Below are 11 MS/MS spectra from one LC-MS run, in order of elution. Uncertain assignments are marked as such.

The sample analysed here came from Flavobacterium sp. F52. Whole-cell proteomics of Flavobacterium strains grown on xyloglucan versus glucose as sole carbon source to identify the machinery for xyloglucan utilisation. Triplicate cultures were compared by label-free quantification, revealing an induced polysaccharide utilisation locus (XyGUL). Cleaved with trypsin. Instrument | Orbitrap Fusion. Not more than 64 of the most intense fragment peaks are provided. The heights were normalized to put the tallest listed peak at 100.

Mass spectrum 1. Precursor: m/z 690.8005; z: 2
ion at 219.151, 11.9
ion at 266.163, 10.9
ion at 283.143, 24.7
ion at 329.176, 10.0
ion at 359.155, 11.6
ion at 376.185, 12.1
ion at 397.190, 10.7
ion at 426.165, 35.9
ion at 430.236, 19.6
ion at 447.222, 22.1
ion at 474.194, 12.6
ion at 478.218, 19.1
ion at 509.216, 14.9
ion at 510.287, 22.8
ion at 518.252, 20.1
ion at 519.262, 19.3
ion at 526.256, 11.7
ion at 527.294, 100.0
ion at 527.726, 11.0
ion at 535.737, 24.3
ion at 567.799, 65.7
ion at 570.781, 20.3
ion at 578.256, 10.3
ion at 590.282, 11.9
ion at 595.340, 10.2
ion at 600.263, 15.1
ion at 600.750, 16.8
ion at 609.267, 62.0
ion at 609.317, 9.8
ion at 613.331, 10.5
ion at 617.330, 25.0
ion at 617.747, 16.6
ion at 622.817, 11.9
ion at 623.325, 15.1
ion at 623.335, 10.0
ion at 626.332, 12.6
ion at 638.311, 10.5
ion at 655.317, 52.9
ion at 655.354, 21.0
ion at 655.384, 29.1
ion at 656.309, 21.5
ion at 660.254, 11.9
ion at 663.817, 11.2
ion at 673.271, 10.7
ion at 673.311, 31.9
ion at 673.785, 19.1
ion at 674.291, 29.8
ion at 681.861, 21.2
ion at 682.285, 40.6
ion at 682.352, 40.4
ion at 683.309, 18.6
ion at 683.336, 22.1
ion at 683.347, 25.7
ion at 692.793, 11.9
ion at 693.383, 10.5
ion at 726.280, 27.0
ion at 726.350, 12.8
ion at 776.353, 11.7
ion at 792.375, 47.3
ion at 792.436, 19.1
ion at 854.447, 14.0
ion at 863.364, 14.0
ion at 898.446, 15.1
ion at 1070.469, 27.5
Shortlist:
* YFDYHHAANDK - 99%
Calculated mass: 1379.5895 Da
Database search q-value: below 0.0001
Peak labels: 376.19 [y3]; 447.22 [y4]; 518.25 [y5]; 655.32 [y6]; 792.38 [y7]; 478.22 [y8++]; 1070.47 [y9]; 535.74 [y9++]; 609.27 [y10++]; 426.17 [b3]; 726.28 [b5]; 863.36 [b6]; 617.75 [b10++]; 359.16 [y3-NH3]; 600.26 [y10-H2O++]; 600.75 [y10-NH3++]; 283.14 [a2]; 682.29 [precursor-NH3++]

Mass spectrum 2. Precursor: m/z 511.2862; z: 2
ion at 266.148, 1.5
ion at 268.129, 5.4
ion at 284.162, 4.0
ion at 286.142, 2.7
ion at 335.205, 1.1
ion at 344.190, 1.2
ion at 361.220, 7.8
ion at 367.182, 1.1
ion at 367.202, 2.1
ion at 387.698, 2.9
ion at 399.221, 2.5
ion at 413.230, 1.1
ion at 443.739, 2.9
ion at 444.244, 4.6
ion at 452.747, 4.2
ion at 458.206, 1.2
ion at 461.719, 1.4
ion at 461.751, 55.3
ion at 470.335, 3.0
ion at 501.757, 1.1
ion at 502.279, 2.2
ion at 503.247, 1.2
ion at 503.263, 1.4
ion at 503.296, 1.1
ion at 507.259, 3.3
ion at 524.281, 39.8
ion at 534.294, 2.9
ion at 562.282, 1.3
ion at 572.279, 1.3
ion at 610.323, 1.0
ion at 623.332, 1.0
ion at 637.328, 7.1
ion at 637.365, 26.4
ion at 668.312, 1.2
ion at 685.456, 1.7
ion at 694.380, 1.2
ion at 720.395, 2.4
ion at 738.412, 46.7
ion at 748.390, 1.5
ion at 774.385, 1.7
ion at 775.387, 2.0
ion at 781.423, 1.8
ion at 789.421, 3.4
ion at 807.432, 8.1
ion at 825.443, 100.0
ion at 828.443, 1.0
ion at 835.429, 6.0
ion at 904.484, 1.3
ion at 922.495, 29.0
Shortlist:
* VPSTLYSVR - 99%
Calculated mass: 1020.5604 Da
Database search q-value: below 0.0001
Peak labels: 361.22 [y3]; 524.28 [y4]; 637.37 [y5]; 738.41 [y6]; 825.44 [y7]; 413.23 [y7++]; 922.50 [y8]; 461.75 [y8++]; 284.16 [b3]; 748.39 [b7]; 344.19 [y3-NH3]; 507.26 [y4-NH3]; 720.40 [y6-H2O]; 807.43 [y7-H2O]; 904.48 [y8-H2O]; 452.75 [y8-H2O++]; 266.15 [b3-H2O]; 367.20 [b4-H2O]; 502.28 [precursor-H2O++]; 399.22 [int(PSTL)]; 562.28 [int(PSTLY)]

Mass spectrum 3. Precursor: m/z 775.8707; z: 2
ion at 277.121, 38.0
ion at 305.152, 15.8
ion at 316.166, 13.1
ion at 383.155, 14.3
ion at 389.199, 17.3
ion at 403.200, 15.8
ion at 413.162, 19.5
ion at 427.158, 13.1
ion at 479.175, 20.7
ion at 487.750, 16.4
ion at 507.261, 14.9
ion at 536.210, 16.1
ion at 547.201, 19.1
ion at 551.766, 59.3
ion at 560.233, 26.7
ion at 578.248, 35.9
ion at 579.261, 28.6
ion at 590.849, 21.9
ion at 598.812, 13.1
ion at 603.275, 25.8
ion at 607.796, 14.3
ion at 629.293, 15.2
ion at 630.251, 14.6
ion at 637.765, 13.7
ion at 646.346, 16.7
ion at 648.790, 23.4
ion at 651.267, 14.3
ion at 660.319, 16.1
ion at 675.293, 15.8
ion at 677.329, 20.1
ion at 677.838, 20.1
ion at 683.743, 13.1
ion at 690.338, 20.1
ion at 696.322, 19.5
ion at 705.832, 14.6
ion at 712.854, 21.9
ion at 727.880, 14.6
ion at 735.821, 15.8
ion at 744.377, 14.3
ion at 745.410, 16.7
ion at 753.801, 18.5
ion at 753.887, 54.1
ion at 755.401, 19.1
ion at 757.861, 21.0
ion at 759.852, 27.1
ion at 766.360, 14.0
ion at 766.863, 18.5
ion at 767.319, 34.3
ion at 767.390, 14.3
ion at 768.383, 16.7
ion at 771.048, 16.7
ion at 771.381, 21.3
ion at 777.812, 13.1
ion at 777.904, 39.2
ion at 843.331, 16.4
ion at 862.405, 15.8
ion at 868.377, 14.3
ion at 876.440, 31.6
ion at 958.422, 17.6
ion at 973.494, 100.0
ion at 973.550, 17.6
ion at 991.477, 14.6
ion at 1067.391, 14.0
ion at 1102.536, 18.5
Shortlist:
* VDSFEPVSSNNDLK - 90%
Calculated mass: 1549.7260 Da
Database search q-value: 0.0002
Peak labels: 690.34 [y6]; 876.44 [y8]; 973.49 [y9]; 1102.54 [y10]; 551.77 [y10++]; 578.25 [b5]; 675.29 [b6]; 660.32 [y12-NH3++]; 560.23 [b5-H2O]; 766.86 [precursor-H2O++]; 479.18 [int(DSFE)]

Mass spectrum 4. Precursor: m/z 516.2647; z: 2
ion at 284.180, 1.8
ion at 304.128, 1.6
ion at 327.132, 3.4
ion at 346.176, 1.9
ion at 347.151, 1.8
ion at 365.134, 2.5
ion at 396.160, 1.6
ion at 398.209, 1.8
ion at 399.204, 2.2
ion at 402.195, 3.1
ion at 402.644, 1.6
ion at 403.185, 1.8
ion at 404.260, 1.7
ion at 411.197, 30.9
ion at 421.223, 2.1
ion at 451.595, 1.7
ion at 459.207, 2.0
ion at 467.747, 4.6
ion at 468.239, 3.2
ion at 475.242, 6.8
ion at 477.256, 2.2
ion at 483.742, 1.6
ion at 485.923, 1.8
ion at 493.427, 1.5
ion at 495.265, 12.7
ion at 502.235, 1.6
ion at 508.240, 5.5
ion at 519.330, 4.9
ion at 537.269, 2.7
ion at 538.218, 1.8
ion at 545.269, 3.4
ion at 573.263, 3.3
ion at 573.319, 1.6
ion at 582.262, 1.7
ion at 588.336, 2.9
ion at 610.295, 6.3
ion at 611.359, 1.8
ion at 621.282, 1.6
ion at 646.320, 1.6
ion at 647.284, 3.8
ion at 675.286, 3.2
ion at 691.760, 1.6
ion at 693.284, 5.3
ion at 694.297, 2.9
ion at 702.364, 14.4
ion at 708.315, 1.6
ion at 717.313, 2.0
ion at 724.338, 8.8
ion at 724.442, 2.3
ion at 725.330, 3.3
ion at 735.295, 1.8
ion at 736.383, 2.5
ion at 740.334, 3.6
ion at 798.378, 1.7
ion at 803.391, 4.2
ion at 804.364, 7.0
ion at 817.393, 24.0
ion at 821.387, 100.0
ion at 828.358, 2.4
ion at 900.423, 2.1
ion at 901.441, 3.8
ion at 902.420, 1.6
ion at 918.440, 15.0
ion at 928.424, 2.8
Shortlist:
* LTDNINWR - 99%
Calculated mass: 1030.5196 Da
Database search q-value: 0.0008
Peak labels: 475.24 [y3]; 588.34 [y4]; 702.36 [y5]; 817.39 [y6]; 918.44 [y7]; 900.42 [y7-H2O]

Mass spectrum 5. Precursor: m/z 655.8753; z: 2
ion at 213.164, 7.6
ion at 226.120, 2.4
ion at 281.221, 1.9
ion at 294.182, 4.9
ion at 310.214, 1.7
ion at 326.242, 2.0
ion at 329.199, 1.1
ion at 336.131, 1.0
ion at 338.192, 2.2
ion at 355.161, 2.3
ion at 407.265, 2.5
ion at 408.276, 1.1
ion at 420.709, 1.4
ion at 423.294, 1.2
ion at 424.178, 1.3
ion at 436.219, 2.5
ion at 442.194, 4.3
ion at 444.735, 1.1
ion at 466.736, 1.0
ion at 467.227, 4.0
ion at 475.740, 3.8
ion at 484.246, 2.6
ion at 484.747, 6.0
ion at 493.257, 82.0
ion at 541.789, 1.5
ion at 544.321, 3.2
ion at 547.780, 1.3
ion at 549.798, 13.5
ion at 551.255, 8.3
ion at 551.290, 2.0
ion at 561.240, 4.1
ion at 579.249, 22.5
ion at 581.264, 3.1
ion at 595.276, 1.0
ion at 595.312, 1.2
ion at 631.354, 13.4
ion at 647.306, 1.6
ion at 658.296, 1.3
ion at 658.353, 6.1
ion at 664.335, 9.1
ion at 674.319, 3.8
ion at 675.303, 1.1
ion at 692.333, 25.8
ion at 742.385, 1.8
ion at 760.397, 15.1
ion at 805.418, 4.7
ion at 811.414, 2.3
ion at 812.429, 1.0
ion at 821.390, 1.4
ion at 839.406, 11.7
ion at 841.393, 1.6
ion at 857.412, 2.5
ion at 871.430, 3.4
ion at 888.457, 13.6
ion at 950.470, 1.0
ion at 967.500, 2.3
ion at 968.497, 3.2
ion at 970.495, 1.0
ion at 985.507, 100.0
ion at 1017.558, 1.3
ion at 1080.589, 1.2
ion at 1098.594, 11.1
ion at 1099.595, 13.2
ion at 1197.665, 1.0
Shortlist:
* IVIPQESHIFK - 99%
Calculated mass: 1309.7394 Da
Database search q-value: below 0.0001
Peak labels: 294.18 [y2]; 407.27 [y3]; 544.32 [y4]; 631.35 [y5]; 760.40 [y6]; 888.46 [y7]; 444.74 [y7++]; 985.51 [y8]; 493.26 [y8++]; 1098.59 [y9]; 549.80 [y9++]; 1197.67 [y10]; 326.24 [b3]; 423.29 [b4]; 1017.56 [b9]; 742.39 [y6-H2O]; 871.43 [y7-NH3]; 436.22 [y7-NH3++]; 967.50 [y8-H2O]; 484.25 [y8-H2O++]; 484.75 [y8-NH3++]; 1080.59 [y9-H2O]; 355.16 [int(PQE)]; 442.19 [int(PQES)]; 467.23 [int(ESHI)]; 579.25 [int(PQESH)]; 692.33 [int(PQESHI)]; 1099.60 [y9 iso1]

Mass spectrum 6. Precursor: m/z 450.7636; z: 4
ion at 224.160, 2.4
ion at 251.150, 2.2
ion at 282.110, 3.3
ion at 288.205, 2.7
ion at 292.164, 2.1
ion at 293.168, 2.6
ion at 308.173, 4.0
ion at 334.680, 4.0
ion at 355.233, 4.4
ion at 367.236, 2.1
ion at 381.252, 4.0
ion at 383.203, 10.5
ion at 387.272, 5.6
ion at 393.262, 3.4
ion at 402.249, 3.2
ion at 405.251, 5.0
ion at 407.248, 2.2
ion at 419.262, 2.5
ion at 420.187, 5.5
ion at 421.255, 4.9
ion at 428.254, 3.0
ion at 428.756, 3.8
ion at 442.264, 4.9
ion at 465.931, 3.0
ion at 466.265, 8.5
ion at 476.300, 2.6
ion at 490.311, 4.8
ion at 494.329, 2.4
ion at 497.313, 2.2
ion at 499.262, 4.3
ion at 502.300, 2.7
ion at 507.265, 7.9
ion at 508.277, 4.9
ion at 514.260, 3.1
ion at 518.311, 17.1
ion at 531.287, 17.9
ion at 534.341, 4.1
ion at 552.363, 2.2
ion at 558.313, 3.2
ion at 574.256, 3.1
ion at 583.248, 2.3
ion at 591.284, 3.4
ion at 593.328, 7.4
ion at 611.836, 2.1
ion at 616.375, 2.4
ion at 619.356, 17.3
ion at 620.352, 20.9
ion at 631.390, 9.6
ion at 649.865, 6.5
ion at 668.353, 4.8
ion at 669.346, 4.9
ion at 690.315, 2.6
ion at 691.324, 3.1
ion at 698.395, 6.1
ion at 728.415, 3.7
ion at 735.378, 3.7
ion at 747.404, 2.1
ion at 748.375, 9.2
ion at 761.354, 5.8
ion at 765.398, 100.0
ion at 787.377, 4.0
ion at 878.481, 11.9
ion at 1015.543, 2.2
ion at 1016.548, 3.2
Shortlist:
* YKLPLAVHIPHENLR - 99%
Calculated mass: 1799.0206 Da
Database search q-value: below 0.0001
Peak labels: 288.21 [y2]; 402.25 [y3]; 531.29 [y4]; 668.35 [y5]; 334.68 [y5++]; 765.40 [y6]; 383.20 [y6++]; 878.48 [y7]; 1015.54 [y8]; 508.28 [y8++]; 593.33 [y10++]; 649.87 [y11++]; 698.40 [y12++]; 465.93 [y12+++]; 292.16 [b2]; 405.25 [b3]; 502.30 [b4]; 518.31 [b9++]; 514.26 [y4-NH3]; 748.38 [y6-NH3]; 499.26 [y8-H2O++]; 251.15 [int(HI)]; 308.17 [int(AVH)]; 381.25 [int(PLAV)]; 421.26 [int(LAVH)]; 591.28 [int(PHENL)]; 631.39 [int(PLAVHI)]

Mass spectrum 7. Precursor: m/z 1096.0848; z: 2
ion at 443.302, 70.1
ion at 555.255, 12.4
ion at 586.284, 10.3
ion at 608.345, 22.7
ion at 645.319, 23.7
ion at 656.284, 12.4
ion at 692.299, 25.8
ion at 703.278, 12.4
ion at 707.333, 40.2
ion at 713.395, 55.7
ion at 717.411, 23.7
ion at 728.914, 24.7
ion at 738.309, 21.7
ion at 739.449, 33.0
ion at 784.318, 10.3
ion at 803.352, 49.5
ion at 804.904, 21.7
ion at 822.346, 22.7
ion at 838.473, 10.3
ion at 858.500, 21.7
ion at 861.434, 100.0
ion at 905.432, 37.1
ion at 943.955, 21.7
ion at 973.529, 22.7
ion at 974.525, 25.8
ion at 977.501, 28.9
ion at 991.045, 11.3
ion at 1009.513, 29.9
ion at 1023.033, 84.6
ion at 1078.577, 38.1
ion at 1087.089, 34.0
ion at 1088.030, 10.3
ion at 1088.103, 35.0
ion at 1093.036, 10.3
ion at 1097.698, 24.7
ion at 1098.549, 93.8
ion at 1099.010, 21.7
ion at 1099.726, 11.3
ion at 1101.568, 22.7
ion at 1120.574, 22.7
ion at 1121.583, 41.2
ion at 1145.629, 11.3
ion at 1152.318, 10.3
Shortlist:
* LPLFHHLDVAATYTPRPDK - 90%
Calculated mass: 2190.1586 Da
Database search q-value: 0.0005
Peak labels: 713.40 [y6]; 977.50 [y8]; 858.50 [b7]; 973.53 [b8]; 1023.03 [b18++]; 1101.57 [y10-H2O]; 1087.09 [precursor-H2O++]; 974.53 [b8 iso1]

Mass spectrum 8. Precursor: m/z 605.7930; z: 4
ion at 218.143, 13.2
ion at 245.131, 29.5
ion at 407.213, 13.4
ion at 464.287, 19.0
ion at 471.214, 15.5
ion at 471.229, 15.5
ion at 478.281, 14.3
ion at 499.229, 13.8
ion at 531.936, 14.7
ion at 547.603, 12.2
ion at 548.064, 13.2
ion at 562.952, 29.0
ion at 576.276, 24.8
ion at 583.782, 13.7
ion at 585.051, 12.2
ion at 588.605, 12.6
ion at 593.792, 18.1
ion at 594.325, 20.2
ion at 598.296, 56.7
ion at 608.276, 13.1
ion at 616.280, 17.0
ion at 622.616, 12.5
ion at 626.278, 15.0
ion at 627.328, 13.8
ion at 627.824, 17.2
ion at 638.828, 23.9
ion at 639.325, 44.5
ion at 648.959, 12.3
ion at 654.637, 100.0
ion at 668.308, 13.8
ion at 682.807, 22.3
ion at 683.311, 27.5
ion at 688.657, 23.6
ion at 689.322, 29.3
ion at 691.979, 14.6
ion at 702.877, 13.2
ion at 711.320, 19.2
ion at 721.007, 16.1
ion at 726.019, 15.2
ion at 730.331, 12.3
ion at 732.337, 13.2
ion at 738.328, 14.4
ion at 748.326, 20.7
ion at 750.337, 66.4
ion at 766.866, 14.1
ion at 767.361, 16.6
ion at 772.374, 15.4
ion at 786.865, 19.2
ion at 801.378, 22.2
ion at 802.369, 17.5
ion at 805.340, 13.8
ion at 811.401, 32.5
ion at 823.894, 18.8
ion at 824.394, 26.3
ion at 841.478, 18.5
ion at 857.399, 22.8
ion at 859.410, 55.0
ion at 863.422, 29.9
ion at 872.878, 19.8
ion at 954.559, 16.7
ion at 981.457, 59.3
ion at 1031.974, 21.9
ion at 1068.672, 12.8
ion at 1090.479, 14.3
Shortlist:
* MILTPTYHVMQMYNVHQDAK - 90%
Calculated mass: 2419.1487 Da
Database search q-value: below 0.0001
Peak labels: 598.30 [y5]; 811.40 [y7]; 682.81 [y11++]; 732.34 [y12++]; 588.61 [y14+++]; 981.46 [y16++]; 654.64 [y16+++]; 1031.97 [y17++]; 726.02 [y18+++]; 245.13 [b2]; 608.28 [y10-H2O++]; 499.23 [int(PTYH)]; 683.31 [y11++ iso1]

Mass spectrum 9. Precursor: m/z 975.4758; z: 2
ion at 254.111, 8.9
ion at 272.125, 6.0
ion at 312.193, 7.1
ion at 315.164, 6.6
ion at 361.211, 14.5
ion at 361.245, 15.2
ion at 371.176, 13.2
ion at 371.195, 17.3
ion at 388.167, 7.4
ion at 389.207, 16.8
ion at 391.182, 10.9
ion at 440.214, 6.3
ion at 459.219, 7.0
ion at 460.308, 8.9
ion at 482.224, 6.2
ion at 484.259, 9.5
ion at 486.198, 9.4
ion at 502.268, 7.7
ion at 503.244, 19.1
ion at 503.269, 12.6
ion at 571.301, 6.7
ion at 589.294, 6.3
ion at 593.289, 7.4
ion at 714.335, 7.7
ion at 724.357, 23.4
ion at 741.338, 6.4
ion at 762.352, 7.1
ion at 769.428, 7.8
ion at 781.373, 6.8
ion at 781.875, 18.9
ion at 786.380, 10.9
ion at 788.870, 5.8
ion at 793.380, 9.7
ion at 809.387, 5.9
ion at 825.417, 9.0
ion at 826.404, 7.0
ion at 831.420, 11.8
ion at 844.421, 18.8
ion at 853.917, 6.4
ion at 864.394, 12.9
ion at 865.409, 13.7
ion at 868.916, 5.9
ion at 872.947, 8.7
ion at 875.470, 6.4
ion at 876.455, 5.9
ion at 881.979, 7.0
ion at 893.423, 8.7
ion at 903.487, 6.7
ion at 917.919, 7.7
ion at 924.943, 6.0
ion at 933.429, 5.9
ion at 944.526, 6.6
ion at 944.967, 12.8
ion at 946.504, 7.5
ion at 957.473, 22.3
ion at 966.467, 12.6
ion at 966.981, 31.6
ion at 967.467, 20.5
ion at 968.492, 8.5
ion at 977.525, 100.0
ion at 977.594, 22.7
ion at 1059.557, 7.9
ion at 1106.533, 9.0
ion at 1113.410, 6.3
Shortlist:
* TSTVNPLMEIANSSQTEK - 90%
Calculated mass: 1948.9412 Da
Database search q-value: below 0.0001
Peak labels: 793.38 [y7]; 864.39 [y8]; 1106.53 [y10]; 724.36 [y13++]; 781.37 [y14++]; 924.94 [y17++]; 389.21 [b4]; 503.24 [b5]; 844.42 [b8]; 272.13 [b3-H2O]; 371.20 [b4-H2O]; 826.40 [b8-H2O]; 966.47 [precursor-H2O++]; 966.98 [precursor-NH3++]; 315.16 [int(TVN)]
Likely co-fragmented peptide: GMISLSTNEAADNVSVTLK [z=2] - 361.25 [y3]; 460.31 [y4]; 502.27 [b5]; 933.43 [b9]

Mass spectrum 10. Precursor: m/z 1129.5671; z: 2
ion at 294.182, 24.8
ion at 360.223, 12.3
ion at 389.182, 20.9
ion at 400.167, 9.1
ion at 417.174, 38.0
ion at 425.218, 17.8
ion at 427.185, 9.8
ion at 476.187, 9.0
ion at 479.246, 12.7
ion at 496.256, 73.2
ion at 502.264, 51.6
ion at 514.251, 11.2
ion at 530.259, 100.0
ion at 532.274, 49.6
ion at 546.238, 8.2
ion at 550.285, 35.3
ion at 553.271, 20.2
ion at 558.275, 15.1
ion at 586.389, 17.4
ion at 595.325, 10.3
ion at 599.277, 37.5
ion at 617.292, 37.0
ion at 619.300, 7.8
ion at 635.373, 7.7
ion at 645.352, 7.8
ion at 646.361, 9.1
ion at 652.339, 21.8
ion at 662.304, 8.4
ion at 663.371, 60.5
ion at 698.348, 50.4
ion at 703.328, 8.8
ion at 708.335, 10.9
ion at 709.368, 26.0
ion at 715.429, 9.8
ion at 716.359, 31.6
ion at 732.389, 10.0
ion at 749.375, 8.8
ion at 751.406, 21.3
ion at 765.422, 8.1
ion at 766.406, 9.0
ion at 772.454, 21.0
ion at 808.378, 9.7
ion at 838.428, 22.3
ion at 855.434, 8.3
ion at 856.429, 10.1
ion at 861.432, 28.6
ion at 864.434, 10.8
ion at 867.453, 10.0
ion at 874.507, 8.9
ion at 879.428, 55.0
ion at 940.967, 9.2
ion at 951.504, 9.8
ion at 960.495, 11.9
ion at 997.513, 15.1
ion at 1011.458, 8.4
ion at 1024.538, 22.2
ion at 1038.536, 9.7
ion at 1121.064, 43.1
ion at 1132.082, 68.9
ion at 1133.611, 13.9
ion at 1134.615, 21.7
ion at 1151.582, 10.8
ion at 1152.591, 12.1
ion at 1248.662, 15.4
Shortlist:
* TYLTAISEVENSLQNVAMFK - 99%
Calculated mass: 2257.1300 Da
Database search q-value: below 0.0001
Peak labels: 294.18 [y2]; 425.22 [y3]; 496.26 [y4]; 595.33 [y5]; 709.37 [y6]; 1151.58 [y10]; 940.97 [y17++]; 997.51 [y18++]; 479.25 [b4]; 550.29 [b5]; 663.37 [b6]; 532.27 [b5-H2O]; 645.35 [b6-H2O]; 732.39 [b7-H2O]; 861.43 [b8-H2O]; 960.50 [b9-H2O]; 635.37 [a6]; 1121.06 [precursor-NH3++]; 1152.59 [y10 iso1]
Likely co-fragmented peptide: IDDLTYSIDEAGTTIVNTYR [z=2] - 553.27 [y4]; 558.28 [b5]; 652.34 [y5]; 765.42 [y6]; 1024.54 [y9]

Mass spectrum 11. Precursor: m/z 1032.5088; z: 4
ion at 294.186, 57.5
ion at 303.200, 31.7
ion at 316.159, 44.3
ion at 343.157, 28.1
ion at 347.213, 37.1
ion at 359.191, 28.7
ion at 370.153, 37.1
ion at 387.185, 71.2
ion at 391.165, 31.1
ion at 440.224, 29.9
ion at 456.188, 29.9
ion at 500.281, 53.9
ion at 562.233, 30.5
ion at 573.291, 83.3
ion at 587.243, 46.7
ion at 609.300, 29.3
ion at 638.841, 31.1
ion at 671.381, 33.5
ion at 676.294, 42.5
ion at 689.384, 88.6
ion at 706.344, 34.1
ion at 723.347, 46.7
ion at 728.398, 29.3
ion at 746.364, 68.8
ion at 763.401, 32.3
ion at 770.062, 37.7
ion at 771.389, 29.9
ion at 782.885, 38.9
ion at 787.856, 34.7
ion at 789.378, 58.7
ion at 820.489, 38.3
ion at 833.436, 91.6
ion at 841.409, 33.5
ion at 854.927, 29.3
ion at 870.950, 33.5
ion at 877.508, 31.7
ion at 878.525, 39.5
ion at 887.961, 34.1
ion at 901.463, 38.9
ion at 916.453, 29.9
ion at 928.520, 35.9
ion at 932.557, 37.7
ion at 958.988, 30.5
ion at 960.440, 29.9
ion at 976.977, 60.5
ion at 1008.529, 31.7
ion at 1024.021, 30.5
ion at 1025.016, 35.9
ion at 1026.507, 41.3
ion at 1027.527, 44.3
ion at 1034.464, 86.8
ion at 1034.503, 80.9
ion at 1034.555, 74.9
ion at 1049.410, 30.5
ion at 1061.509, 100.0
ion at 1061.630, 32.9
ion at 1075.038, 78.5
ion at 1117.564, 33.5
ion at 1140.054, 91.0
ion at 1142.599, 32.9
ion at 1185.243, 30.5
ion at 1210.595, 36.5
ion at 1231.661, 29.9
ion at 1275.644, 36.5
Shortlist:
* YTPTLLGSIPFMGEAEAAEVVEAANAAYDKGQGLWPTMK - 60%
* something else - 40%
Peak labels: 1075.04 [y20++]; 1210.60 [y23++]; 689.38 [b6]; 833.44 [b8]; 671.38 [b6-H2O]; 728.40 [b7-H2O]; 928.52 [b9-H2O]